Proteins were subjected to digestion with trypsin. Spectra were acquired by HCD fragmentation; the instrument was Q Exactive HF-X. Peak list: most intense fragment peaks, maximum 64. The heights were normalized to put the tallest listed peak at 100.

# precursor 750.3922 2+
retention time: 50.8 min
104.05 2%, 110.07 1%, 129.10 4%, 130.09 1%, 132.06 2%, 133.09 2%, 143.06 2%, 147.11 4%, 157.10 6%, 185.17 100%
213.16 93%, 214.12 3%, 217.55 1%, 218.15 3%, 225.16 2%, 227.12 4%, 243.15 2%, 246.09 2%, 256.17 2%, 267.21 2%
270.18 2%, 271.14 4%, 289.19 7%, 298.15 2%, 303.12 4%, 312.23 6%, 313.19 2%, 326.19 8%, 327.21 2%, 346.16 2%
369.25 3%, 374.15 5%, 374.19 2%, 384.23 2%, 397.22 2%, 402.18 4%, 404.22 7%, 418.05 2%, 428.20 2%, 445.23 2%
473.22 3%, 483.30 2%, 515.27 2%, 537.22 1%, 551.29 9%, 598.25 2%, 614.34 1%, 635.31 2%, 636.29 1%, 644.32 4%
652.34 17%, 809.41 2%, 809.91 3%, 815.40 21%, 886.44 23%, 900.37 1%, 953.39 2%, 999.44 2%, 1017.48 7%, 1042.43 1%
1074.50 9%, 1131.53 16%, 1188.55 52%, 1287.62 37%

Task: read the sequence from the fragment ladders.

The precursor m/z of 750.3922 at charge 2+ translates to a neutral mass of 1498.770 Da.

y-ion series, C-terminus onward, starting at 19.018 (water plus a proton):
y1 147.11: +128.09 = K
y2 218.15: +71.04 = A
y3 289.19: +71.04 = A
y4 404.22: +115.03 = D
y5 551.29: +147.07 = F
y6 652.34: +101.05 = T
y7 815.40: +163.06 = Y
y8 886.44: +71.04 = A
y9 1017.48: +131.04 = M
y10 1074.50: +57.02 = G
y11 1131.53: +57.03 = G
y12 1188.55: +57.02 = G
y13 1287.62: +99.07 = V
MH+ minus the last y ion: 212.16 = maybe L/I + V; order not shown

Series: b; read from: N-terminus; start: a proton (1.007):
b2 213.16: +212.15 = maybe L/I + V; order not shown
b3 312.23: +99.07 = V
b4 369.25: +57.02 = G
b? 483.30: +114.05 = possibly N, or G + G
b? 614.34: +131.04 = M

Sequence with mass gaps: {212.15}VGGGMAYTFDAAK.

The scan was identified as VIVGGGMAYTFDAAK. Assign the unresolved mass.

- VI: calculated 212.152, observed 212.15
Peptide mass: 1498.749 Da (calculated).

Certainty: very strong, 99%
Labelled peaks:
ion	m/z
y1	147.11
y2	218.15
y3	289.19
y4	404.22
y5	551.29
y6	652.34
y7	815.40
y8	886.44
y9	1017.48
y10	1074.50
y11	1131.53
y12	1188.55
y13	1287.62
y13^2	644.32
b2	213.16
b3	312.23
b4	369.25
b6	483.30
b7	614.34
y1-H2O	129.10
y1-NH3	130.09
y6-NH3	635.31
a2	185.17
internal-VG	157.10
internal-VGG	214.12
internal-GGM	246.09
internal-IVG	270.18
internal-VGGG	271.14
internal-GGGM	303.12
internal-IVGG	327.21
immonium M	104.05